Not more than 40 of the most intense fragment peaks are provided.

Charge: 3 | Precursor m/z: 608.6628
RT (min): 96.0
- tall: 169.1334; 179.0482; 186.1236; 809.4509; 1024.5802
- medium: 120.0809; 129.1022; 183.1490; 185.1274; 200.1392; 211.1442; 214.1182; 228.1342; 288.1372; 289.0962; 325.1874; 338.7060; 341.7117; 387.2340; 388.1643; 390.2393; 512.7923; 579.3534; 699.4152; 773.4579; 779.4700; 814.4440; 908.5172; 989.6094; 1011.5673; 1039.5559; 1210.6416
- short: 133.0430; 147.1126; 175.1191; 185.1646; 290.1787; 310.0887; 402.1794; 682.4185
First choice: [Carbamyl]-IMNVIGEPIDERGPIK (high, 90%)
Modifications: carbamylation on the N-terminus; Share of listed intensity explained: 24%; Cleavages seen: 7 of 15; Protein: ATP synthase F(1) complex subunit beta, mitochondrial (ATP5F1B, P06576); Protein positions: 144-159; Taxon: Homo sapiens; Precursor neutral mass: 1822.967 Da
Peaks accounted for:
* 129.10 = a1
* 147.11 = y1
* 288.14 = b2
* 402.18 = b3
* 512.79 = y9++
* 699.42 = y6
* 814.44 = y7
* 1024.58 = y9
* 1210.64 = y11

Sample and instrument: Sample source (organism): Homo sapiens. Deep proteomic profiling of 40 formalin-fixed paraffin-embedded breast tumours of three subtypes (oestrogen/progesterone receptor positive, Her2 positive and triple negative) to find subtype-specific protein networks and a predictive protein signature. Each tumour was spiked with a heavy-labelled super-SILAC mix of breast cell lines and fractionated into about six peptide fractions. The super-SILAC mix was also run alone. Sample details: material: breast tumour tissue (FFPE) spiked with super-SILAC mix. Peptides were generated by digestion with trypsin. How were the ions fragmented? By HCD.